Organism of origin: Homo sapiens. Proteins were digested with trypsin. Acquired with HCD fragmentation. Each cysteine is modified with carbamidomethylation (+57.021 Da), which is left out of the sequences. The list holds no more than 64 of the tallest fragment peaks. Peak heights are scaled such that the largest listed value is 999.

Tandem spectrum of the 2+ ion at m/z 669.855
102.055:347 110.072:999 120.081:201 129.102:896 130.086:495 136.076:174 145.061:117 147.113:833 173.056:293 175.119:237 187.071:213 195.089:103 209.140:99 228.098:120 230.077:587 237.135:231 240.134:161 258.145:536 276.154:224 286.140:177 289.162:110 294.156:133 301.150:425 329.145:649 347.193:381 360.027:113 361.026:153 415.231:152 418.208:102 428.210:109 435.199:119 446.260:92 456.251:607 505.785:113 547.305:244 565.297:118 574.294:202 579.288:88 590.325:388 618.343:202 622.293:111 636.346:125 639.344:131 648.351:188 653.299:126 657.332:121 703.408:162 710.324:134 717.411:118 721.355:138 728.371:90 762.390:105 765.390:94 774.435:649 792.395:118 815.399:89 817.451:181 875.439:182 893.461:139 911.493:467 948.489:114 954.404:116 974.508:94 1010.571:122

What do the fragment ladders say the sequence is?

From precursor m/z 669.855 and charge 2+, the neutral mass comes to 1337.695 Da.

We read the y series from the C-terminus, starting from water plus a proton (19.018):
y1 147.113: +128.095 = K
y2 276.154: +129.041 = E
y3 347.193: +71.039 = A
y4 446.260: +99.067 = V
y5 547.305: +101.045 = T
y6 618.343: +71.038 = A
y7 717.411: +99.068 = V
y8 774.435: +57.024 = G
y9 911.493: +137.058 = H
y10 1010.571: +99.078 = V
Gap from the last y ion to MH+: 328.13 = an unresolved gap

b ions in order from the N-terminus, measured from a proton (1.007):
b(n) 173.056: +172.049 = maybe D + G; order not shown
b(n) 230.077: +57.021 = G
b(n) 329.145: +99.068 = V
b(n) 428.210: +99.065 = V
b(n) 622.293: +194.083 = maybe G + H; order not shown
b(n) 721.355: +99.062 = V
b(n) 792.395: +71.040 = A

Sequence with mass gaps: [172.049 Da]GVVHGVATVAEK.

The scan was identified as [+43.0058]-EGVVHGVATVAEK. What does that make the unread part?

- [+43.0058]-E: calculated 172.048, observed 172.049
The peptide's calculated mass is 1337.694 Da.

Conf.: very strong, 99%
What each peak is: 102.055 -> immonium E | 110.072 -> immonium H | 129.102 -> y1-H2O | 130.086 -> y1-NH3 | 145.061 -> a1 | 147.113 -> y1 | 173.056 -> b1 | 195.089 -> HG internal | 209.140 -> VH-CO internal | 230.077 -> b2 | 237.135 -> VH internal | 258.145 -> y2-H2O | 276.154 -> y2 | 294.156 -> VHG internal | 301.150 -> a3 | 329.145 -> b3 | 347.193 -> y3 | 428.210 -> b4 | 446.260 -> y4 | 456.251 -> y9^2+ | 505.785 -> y10^2+ | 547.305 -> y5 | 618.343 -> y6 | 622.293 -> b6 | 717.411 -> y7 | 721.355 -> b7 | 774.435 -> y8 | 792.395 -> b8 | 875.439 -> b9-H2O | 911.493 -> y9 | 974.508 -> b10-H2O | 1010.571 -> y10